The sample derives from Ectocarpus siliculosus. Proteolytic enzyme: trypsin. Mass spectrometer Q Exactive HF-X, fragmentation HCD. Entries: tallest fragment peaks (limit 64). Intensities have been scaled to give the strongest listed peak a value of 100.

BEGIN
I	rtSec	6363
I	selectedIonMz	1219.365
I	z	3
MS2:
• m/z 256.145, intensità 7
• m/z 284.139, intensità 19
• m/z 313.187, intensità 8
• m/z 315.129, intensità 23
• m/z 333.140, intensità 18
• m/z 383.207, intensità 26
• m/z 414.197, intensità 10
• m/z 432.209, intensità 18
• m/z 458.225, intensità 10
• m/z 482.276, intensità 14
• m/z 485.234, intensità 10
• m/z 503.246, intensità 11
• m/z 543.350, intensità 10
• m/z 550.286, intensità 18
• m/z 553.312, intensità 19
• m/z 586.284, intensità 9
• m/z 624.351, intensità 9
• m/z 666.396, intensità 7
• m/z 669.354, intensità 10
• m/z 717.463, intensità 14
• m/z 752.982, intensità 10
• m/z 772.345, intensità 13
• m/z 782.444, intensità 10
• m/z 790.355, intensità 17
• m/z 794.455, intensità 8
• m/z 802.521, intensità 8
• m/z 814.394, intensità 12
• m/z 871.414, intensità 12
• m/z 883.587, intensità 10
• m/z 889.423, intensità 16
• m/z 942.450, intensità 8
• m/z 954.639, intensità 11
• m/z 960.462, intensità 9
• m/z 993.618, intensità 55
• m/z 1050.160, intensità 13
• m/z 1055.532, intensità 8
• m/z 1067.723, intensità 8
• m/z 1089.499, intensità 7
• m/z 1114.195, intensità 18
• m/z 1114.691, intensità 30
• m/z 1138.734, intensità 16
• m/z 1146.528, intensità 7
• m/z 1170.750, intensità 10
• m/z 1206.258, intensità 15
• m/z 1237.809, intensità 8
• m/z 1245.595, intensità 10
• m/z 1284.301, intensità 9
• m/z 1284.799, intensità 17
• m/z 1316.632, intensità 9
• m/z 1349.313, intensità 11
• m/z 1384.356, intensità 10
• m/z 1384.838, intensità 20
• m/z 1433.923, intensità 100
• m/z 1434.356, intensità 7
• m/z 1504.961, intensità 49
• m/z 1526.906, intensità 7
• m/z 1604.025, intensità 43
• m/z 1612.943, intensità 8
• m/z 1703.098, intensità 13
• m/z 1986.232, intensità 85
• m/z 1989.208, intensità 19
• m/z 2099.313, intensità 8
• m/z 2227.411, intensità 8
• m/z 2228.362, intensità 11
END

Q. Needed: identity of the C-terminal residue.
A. Lysine, K.

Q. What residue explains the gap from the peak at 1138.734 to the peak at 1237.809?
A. Taking the difference yields 99.075, in agreement with valine (V), residue mass 99.068.

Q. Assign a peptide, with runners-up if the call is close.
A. SSSAVATGEVAEGVALGALPWVVAPVVALAALRPVISK
Probability: 99%

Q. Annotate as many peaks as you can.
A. int PW-28 = 256.145, int PW = 284.139, int ALGA = 313.187, b4-18 = 315.129, b4 = 333.140, int PWV = 383.207, b5-18 = 414.197, b5 = 432.209, int PWVV = 482.276, b6-18 = 485.234, b6 = 503.246, y5 = 543.350, int PWVVA = 553.312, b7-18 = 586.284, y14^2 = 717.463, y15^2 = 752.982, b9-18 = 772.345, b9 = 790.355, y16^2 = 802.521, b10-18 = 871.414, b10 = 889.423, b11-18 = 942.450, b11 = 960.462, y19^2 = 993.618, y20^2 = 1050.160, b12 = 1089.499, y22^2 = 1114.195, y22^2 isotope = 1114.691, y11 = 1138.734, b13 = 1146.528, y24^2 = 1206.258, y12 = 1237.809, b14 = 1245.595, y26^2 = 1284.301, y26^2 isotope = 1284.799, b15 = 1316.632, y14 = 1433.923, y15 = 1504.961, y31^2 = 1526.906, y16 = 1604.025, y33^2 = 1612.943, y17 = 1703.098, y19 = 1986.232, y20 = 2099.313

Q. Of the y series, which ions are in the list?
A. y5, y11, y12, y14, y15, y16, y17, y19, y20, y22, y24, y26, y31 and y33.

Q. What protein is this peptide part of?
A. Uncharacterized protein (Esi_0082_0080, D8LTE0), residues 130 to 167.

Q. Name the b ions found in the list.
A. b4, b5, b6, b9, b10, b11, b12, b13, b14 and b15.

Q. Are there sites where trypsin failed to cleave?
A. No site was missed.